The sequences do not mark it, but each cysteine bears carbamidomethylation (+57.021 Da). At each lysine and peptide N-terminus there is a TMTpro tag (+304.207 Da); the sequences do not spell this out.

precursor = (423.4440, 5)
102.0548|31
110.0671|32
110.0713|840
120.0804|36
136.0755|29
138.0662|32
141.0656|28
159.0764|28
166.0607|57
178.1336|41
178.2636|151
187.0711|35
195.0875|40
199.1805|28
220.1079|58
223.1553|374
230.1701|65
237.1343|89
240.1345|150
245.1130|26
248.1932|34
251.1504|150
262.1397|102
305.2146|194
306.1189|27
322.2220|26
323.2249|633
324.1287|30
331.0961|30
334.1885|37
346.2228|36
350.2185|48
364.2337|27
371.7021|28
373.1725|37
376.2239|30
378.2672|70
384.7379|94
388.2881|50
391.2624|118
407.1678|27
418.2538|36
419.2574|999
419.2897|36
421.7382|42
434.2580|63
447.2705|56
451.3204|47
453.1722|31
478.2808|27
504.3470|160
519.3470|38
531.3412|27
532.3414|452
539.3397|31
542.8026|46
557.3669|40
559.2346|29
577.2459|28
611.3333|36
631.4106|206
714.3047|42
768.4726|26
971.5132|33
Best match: NLVHIITHGEEKD
Match probability: 80%
Measured neutral mass: 2112.184 Da
Annotated peaks:
102.0548|31 = imm. E
110.0671|32 = ?
110.0713|840 = imm. H
120.0804|36 = ?
136.0755|29 = ?
138.0662|32 = ?
141.0656|28 = ?
159.0764|28 = GE-CO internal
166.0607|57 = ?
178.1336|41 = ?
178.2636|151 = ?
187.0711|35 = GE internal
195.0875|40 = HG internal
199.1805|28 = ?
220.1079|58 = ?
223.1553|374 = HI-CO internal
230.1701|65 = ?
237.1343|89 = VH internal
240.1345|150 = ?
245.1130|26 = ?
248.1932|34 = ?
251.1504|150 = HI internal
262.1397|102 = ?
305.2146|194 = intact tag
306.1189|27 = HGE-H2O internal
322.2220|26 = ?
323.2249|633 = ?
324.1287|30 = HGE internal
331.0961|30 = ?
334.1885|37 = ?
346.2228|36 = ?
350.2185|48 = LVH internal
364.2337|27 = HII internal
371.7021|28 = ?
373.1725|37 = ?
376.2239|30 = b4-NH3++
378.2672|70 = ?
384.7379|94 = b4++
388.2881|50 = ?
391.2624|118 = a1
407.1678|27 = ?
418.2538|36 = ?
419.2574|999 = b1
419.2897|36 = ?
421.7382|42 = ?
434.2580|63 = ?
447.2705|56 = ?
451.3204|47 = ?
453.1722|31 = HGEE internal
478.2808|27 = ?
504.3470|160 = a2
519.3470|38 = ?
531.3412|27 = ?
532.3414|452 = b2
539.3397|31 = b7-H2O++
542.8026|46 = ?
557.3669|40 = ?
559.2346|29 = ?
577.2459|28 = ?
611.3333|36 = ?
631.4106|206 = b3
714.3047|42 = ?
768.4726|26 = b4
971.5132|33 = ?

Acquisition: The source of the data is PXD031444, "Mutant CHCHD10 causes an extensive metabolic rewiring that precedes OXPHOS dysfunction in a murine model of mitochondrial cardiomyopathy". The biological material was derived from Mus musculus. Sample details: material: heart. The enzyme used for digestion was trypsin. The spectra come from Orbitrap Fusion Lumos, and fragmentation was by HCD.